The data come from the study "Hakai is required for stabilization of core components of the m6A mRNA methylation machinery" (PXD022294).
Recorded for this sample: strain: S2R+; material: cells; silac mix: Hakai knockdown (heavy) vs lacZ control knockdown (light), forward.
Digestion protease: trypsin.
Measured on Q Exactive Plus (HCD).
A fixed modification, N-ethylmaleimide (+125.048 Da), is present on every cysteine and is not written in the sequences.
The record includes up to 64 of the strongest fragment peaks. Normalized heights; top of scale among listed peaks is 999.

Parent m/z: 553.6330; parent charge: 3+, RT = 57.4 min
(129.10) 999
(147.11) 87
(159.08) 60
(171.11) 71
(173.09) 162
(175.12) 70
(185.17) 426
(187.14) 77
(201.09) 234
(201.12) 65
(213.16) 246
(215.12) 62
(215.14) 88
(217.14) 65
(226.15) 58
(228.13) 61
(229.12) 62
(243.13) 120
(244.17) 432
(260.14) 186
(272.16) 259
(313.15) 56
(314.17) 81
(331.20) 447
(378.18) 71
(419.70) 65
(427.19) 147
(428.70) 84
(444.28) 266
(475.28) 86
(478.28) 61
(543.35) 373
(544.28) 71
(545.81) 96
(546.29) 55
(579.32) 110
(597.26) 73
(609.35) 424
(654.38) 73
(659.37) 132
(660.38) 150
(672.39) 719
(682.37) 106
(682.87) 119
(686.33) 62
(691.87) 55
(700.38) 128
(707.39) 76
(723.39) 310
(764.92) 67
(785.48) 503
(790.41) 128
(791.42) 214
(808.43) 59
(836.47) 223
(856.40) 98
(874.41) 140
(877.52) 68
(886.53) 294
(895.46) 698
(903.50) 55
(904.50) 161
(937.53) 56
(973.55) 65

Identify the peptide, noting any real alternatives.
1) MKPTNNSTLEVISPK (0.99)

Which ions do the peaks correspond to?
m/z 129.10: y1-H2O
m/z 147.11: y1
m/z 226.15: y2-H2O
m/z 244.17: y2
m/z 260.14: b2
m/z 313.15: int PTN
m/z 314.17: y3-NH3
m/z 331.20: y3
m/z 378.18: b7-H2O++
m/z 427.19: int PTNN
m/z 428.70: b8-H2O++
m/z 444.28: y4
m/z 478.28: y9-H2O++
m/z 543.35: y5
m/z 654.38: y6-H2O
m/z 672.39: y6
m/z 686.33: b6
m/z 691.87: y13-NH3++
m/z 700.38: y13++
m/z 785.48: y7
m/z 856.40: b8-H2O
m/z 874.41: b8
m/z 886.53: y8
m/z 973.55: y9

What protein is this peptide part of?
Inositol-3-phosphate synthase (Inos, O97477), residues 1 to 15.

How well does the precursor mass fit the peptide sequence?
The calculated m/z is 553.6309, so the error is +3.8 ppm.